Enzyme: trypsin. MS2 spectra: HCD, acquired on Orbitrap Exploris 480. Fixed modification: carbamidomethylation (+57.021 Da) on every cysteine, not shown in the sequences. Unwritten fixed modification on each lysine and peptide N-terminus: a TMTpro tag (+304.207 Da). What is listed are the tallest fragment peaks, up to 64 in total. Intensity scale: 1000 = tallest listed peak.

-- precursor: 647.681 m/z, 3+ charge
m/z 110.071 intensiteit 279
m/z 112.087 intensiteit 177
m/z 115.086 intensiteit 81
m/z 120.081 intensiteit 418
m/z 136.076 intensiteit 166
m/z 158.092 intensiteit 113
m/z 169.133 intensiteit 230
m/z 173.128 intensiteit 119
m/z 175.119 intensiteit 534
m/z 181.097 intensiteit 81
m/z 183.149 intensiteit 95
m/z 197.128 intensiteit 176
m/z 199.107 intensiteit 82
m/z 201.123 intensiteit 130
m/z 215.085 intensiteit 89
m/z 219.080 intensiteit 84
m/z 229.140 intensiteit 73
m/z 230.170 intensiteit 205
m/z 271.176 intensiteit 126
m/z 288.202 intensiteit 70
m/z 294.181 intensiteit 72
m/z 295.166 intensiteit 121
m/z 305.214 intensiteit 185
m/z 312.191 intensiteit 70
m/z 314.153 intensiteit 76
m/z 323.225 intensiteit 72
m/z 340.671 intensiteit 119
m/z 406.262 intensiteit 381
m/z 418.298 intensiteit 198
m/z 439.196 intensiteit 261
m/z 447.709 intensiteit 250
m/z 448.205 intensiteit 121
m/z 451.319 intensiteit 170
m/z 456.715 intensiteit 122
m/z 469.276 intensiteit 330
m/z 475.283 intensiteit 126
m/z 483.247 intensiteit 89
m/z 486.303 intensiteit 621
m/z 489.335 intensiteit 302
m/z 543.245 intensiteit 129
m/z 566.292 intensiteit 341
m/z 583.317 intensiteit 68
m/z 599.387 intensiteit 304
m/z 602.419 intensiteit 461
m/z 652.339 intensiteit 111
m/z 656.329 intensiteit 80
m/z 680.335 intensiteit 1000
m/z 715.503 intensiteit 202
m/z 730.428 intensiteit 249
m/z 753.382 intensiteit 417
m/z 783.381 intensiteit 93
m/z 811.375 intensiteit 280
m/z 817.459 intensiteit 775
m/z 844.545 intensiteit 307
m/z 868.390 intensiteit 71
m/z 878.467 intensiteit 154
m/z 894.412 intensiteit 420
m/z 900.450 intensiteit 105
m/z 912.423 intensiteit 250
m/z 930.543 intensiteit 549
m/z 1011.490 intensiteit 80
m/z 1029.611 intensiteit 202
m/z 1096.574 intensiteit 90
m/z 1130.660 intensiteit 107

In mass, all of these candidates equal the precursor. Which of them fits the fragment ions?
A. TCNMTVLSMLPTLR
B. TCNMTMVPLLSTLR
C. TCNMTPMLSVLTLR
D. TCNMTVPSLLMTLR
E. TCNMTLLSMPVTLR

Option A, TCNMTVLSMLPTLR.

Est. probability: 99%
Fragment assignments: 112.087 imm R-NH3 | 158.092 y(1)-NH3 | 173.128 int(TV-CO) | 175.119 y(1) | 181.097 int(PT-H2O) | 199.107 int(PT) | 201.123 int(TV) | 219.080 int(SM) | 271.176 y(2)-NH3 | 288.202 y(2) | 294.181 int(LPT-H2O) | 305.214 tag ion | 312.191 int(LPT) | 406.262 b(1) | 469.276 y(4)-NH3 | 486.303 y(4) | 566.292 b(2) | 599.387 y(5) | 652.339 a(3) | 680.335 b(3) | 730.428 y(6) | 783.381 a(4) | 811.375 b(4) | 817.459 y(7) | 894.412 b(5)-H2O | 912.423 b(5) | 930.543 y(8) | 1011.490 b(6) | 1029.611 y(9) | 1130.660 y(10)
Apparently also in the isolation window: LALLEPVFPIACHR, charge 3, m/z 647.38; its peaks: 489.335 b(2) | 543.245 y(4) | 602.419 b(3) | 656.329 y(5) | 715.503 b(4) | 753.382 y(6) | 844.545 b(5) | 900.450 y(7) | 1096.574 y(9)